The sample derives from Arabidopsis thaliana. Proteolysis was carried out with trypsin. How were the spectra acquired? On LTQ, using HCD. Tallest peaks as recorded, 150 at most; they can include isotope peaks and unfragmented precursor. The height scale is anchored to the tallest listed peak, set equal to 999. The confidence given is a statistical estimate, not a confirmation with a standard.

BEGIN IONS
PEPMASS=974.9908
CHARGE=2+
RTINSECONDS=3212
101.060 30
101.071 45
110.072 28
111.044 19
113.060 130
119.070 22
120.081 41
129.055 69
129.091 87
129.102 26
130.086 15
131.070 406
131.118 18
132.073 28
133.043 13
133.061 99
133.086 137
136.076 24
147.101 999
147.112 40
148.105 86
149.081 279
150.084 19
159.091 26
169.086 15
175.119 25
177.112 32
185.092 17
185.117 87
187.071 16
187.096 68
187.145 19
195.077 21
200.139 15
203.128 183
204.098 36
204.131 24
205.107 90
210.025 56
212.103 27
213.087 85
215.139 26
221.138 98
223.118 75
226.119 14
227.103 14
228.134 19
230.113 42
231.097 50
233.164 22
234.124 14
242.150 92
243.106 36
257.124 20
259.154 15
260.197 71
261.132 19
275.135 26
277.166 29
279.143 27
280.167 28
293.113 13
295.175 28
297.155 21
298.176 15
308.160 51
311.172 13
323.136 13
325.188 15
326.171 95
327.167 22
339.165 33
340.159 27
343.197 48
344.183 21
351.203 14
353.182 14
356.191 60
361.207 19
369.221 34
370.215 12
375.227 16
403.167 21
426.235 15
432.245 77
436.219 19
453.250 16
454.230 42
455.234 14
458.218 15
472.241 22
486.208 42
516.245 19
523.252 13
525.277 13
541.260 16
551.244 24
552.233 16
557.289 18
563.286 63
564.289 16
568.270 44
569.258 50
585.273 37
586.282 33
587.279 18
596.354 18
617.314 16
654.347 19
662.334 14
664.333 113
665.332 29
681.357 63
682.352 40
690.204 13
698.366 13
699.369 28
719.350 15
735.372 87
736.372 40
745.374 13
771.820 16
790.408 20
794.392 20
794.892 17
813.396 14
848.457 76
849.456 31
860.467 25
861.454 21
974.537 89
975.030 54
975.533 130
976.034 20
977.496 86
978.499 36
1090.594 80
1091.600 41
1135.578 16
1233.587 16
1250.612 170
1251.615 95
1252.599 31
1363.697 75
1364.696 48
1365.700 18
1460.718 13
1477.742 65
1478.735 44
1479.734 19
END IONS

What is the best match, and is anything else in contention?
ETLQNLC[Carbamidomethyl]LELATMGDLK (99%)

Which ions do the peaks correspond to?
Imm-Q: 101.071
y1-H2O: 129.102
y1-NH3: 130.086
Imm-C(cam): 133.043
y1: 147.112
b2-H2O: 213.087
b2: 231.097
y2: 260.197
internal TLQ-H2O: 325.188
b3-H2O: 326.171
internal TLQ: 343.197
b3: 344.183
internal LQN: 356.191
y3: 375.227
internal C[Carbamidomethyl]LE: 403.167
y4: 432.245
b4-H2O: 454.230
b4-H2O+i: 455.234
b4: 472.241
internal LC[Carbamidomethyl]LE: 516.245
y5: 563.286
y5+i: 564.289
b5-H2O: 568.270
b5-NH3: 569.258
y6: 664.333
y6+i: 665.332
b6-H2O: 681.357
y12^2: 682.352
b6: 699.369
y7: 735.372
y7+i: 736.372
y14-H2O^2: 794.392
y14-H2O^2+i: 794.892
y8: 848.457
y8+i: 849.456
y9: 977.496
y9+i: 978.499
y11-NH3: 1233.587
y11: 1250.612
y11+i: 1251.615
y12: 1363.697
y12+i: 1364.696
y12+2i: 1365.700
y13-NH3: 1460.718
y13: 1477.742
y13+i: 1478.735
y13+2i: 1479.734

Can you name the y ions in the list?
y1, y2, y3, y4, y5, y6, y7, y8, y9, y11, y12 and y13.